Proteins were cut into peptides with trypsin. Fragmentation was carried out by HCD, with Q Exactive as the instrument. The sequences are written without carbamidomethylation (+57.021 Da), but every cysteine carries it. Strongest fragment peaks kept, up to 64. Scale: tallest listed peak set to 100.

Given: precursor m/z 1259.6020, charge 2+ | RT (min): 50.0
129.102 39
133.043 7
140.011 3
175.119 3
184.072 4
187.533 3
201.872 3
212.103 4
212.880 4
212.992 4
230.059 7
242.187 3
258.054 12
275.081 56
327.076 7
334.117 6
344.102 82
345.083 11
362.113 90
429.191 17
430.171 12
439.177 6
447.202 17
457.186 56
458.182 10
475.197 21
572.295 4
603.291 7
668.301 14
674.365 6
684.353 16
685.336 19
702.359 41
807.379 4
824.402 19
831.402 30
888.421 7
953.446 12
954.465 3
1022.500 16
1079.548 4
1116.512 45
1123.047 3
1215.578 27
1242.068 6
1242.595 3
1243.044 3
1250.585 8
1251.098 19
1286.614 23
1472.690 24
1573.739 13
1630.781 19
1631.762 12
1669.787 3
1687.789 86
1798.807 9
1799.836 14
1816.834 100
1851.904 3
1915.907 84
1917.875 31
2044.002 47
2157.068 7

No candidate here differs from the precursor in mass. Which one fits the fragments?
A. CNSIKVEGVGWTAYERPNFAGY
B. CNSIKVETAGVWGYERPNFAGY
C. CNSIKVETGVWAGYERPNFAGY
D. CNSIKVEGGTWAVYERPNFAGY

D, i.e. CNSIKVEGGTWAVYERPNFAGY.

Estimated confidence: high
Marked peaks: 1816.834: y16 | 362.113: b3 | 1687.789: y15 | 1915.907: y17 | 344.102: b3-H2O | 275.081: b2 | 457.186: b4-H2O | 2044.002: y18 | 1116.512: y9 | 702.359: b6 | 831.402: b7 | 1215.578: y10 | 1472.690: y12 | 1286.614: y11 | 475.197: b4 | 824.402: y7 | 685.336: b6-NH3 | 1630.781: y14 | 447.202: a4 | 1022.500: y18^2 | 684.353: b6-H2O | 668.301: y6 | 1573.739: y13 | 953.446: y8 | 258.054: b2-NH3 | 345.083: b3-NH3 | 1798.807: y16-H2O | 1250.585: parent-H2O^2 | 603.291: b5 | 888.421: b8 | 133.043: a1 | 2157.068: y19 | 334.117: a3 | 674.365: a6 | 212.103: PN internal | 807.379: y7-NH3 | 242.187: IK internal | 1669.787: y15-H2O